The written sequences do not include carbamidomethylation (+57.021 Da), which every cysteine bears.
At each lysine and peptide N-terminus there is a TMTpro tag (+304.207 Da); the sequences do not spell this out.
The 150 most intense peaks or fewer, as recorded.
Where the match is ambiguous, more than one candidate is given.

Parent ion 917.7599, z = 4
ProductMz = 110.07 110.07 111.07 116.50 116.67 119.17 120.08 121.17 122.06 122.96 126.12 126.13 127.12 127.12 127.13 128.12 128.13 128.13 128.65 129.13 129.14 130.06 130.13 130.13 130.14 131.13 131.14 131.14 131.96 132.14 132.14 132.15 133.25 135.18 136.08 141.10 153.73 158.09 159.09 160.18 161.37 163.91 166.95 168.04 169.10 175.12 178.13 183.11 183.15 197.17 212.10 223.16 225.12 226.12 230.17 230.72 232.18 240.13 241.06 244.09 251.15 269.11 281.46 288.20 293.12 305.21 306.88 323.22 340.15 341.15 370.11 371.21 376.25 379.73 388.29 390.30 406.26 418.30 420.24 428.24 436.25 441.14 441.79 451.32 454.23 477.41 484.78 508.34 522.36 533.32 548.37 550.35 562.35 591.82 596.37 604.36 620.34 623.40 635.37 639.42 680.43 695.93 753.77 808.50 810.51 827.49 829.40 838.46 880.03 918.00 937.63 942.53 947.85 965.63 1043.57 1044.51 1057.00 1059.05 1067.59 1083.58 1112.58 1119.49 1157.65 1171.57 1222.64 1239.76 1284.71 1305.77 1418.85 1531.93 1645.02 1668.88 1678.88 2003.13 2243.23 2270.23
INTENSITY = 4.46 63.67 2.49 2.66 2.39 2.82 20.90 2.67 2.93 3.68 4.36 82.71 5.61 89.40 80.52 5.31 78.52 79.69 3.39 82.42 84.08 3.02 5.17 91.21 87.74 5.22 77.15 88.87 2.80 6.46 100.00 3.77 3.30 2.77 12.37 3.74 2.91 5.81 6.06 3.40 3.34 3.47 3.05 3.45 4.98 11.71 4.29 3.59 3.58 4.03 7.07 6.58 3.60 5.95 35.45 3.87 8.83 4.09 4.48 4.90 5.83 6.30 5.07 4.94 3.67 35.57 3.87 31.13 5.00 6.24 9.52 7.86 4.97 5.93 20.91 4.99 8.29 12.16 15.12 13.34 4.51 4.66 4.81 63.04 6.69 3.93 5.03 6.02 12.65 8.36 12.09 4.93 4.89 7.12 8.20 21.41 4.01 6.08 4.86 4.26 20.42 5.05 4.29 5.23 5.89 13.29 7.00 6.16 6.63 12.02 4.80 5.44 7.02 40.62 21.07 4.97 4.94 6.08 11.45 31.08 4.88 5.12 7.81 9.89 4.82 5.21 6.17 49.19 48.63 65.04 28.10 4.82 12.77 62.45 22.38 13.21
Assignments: y1 at 451.32, y2 at 522.36, y3 at 623.40, y4 at 680.43, y5 at 827.49, y6 at 942.53, y7 at 1043.57, y9 at 1284.71, b1 at 420.24, b2 at 533.32, b3 at 965.63, b5 2+ at 596.37, b6 at 1305.77, b7 at 1418.85, b8 at 1531.93, b9 at 1645.02, b10 2+ at 880.03, b12 at 2003.13, b13 2+ at 1067.59, b19 3+ at 947.85, a3 at 937.63, int(HI-CO) at 223.16, int(EN) at 244.09, int(HI) at 251.15, int(MH) at 269.11, int(PEN) at 341.15, int(PENI) at 454.23, H immonium at 110.07, F immonium at 120.08, whole tag at 305.21, reporter at 126.12, reporter at 126.13, reporter at 127.12, reporter at 127.12, reporter at 127.13, reporter at 128.12, reporter at 128.13, reporter at 128.13, reporter at 129.13, reporter at 129.14, reporter at 130.13, reporter at 130.13, reporter at 130.14, reporter at 131.13, reporter at 131.14, reporter at 131.14, reporter at 132.14, reporter at 132.14, reporter at 132.15, H immonium 13C at 111.07
Call: DLKPENILLNEDMHIQITDFGTAK, probability 99%
Mods: only the fixed ones; Formula: C145[13C]21H270N34[15N]6O49S; Bond coverage: 19 of 23; Measured neutral mass: 3667.010 Da; Residues whose order the peaks leave open: P4-E5, E11-D12, H14-I15, Q16-I17

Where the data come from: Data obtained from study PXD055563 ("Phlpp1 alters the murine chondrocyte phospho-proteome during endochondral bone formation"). The sample under study is from Mus musculus. Conditions of this sample: material: chondrocytes; extract: total protein (unenriched); fraction: 06. Protein digestion was performed with trypsin. Spectra from Orbitrap Fusion Lumos.